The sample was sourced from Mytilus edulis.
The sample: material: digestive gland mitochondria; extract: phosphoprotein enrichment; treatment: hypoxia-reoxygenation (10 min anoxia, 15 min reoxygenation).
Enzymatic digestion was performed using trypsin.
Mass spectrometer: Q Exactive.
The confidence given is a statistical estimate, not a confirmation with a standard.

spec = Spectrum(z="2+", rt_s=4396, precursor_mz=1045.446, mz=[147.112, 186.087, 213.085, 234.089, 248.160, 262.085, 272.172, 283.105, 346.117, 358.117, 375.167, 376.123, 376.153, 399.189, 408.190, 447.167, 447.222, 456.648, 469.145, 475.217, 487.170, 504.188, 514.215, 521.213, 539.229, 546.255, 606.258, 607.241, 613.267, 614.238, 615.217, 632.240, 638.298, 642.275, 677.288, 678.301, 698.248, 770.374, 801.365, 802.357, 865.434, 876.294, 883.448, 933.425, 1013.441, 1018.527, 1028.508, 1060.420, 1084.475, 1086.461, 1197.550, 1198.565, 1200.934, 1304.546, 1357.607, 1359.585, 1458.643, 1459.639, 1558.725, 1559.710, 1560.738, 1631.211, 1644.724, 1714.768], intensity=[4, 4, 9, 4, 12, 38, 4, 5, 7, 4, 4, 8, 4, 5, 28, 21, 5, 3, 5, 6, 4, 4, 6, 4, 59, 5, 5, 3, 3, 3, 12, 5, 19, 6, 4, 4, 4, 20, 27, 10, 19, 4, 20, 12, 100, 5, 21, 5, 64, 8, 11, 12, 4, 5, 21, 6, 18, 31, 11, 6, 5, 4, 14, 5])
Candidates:
1. TC(+57.02)NAGQTC(+57.02)IAPDYVMC(+57.02)TK (prob. 99%)
Modifications: carbamidomethylation on C2, carbamidomethylation on C8 and carbamidomethylation on C16 | Formula: C84H136N24O30S4 | Monoisotopic mass: 2088.8737 Da | Share of listed intensity explained: 68% | Backbone bonds with an ion: 15 of 17 | Neutral mass: 2088.877 Da
Assignments: {"147.112": "y1", "186.087": "internal NA", "213.085": "internal PD", "234.089": "a2", "248.160": "y2", "262.085": "b2", "346.117": "internal C(+57.02)NA", "358.117": "b3-H2O", "375.167": "internal TC(+57.02)I", "376.123": "b3", "408.190": "y3", "447.167": "b4", "475.217": "internal PDYV", "504.188": "b5", "521.213": "y4-H2O", "539.229": "y4", "606.258": "internal PDYVM", "614.238": "b6-H2O", "615.217": "b6-NH3", "632.240": "b6", "638.298": "y5", "801.365": "y6", "876.294": "b8-NH3", "1013.441": "y8", "1060.420": "b10-NH3", "1084.475": "y9", "1197.550": "y10", "1357.607": "y11", "1458.643": "y12", "1459.639": "y12 isotope", "1714.768": "y15"}